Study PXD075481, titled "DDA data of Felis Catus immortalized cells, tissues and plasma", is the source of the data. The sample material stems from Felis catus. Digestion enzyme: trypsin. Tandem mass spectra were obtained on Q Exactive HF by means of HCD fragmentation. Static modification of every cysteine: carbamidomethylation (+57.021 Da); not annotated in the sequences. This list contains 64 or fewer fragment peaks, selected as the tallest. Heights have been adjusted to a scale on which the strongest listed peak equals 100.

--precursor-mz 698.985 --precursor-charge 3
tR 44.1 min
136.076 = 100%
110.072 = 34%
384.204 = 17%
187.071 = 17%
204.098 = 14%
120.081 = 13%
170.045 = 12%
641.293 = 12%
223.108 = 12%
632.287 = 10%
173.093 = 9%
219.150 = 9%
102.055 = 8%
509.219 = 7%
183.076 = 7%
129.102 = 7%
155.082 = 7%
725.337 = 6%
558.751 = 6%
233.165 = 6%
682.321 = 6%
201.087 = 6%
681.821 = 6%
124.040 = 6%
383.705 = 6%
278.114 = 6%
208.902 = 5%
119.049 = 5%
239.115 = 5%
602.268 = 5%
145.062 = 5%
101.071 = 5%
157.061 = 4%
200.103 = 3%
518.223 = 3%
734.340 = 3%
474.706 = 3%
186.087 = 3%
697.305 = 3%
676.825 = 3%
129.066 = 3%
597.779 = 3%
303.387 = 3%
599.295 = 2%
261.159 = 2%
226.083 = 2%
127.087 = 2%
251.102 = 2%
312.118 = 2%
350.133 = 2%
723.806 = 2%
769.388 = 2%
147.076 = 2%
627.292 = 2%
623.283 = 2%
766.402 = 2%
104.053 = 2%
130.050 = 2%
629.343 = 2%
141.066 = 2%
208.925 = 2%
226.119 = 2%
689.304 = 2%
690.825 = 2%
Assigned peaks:
| m/z | ion |
|---|---|
| 136.076 | immonium Y |
| 110.072 | immonium H |
| 384.204 | b3 |
| 187.071 | y2-NH3 |
| 204.098 | y2 |
| 120.081 | immonium F |
| 641.293 | b12^2+ |
| 223.108 | int. SY-CO |
| 632.287 | b12-H2O^2+ |
| 219.150 | a2 |
| 725.337 | b14-H2O^2+ |
| 682.321 | b13-NH3^2+ |
| 681.821 | b13-H2O^2+ |
| 278.114 | int. YN |
| 239.115 | int. HT |
| 145.062 | int. GS |
| 734.340 | b14^2+ |
| 186.087 | y2-H2O |
| 597.779 | b11^2+ |
| 599.295 | b5 |
| 251.102 | int. SY |
| 350.133 | y3-NH3 |
| 690.825 | b13^2+ |
Suggested sequence: FVHTNWTGHGGSVSSSSYNA
ID confidence: fairly confident, 90%
Could also be: -
Modifications: none
Monoisotopic mass: 2093.9191 Da
Source protein: 6-phosphogluconate dehydrogenase, decarboxylating (PGD, A0ABI8A0Y7)
Observed mass: 2093.933 Da
Stretches of unproven order: F1-H3, T4-N5, W6-G11, S15-Y18, N19-A20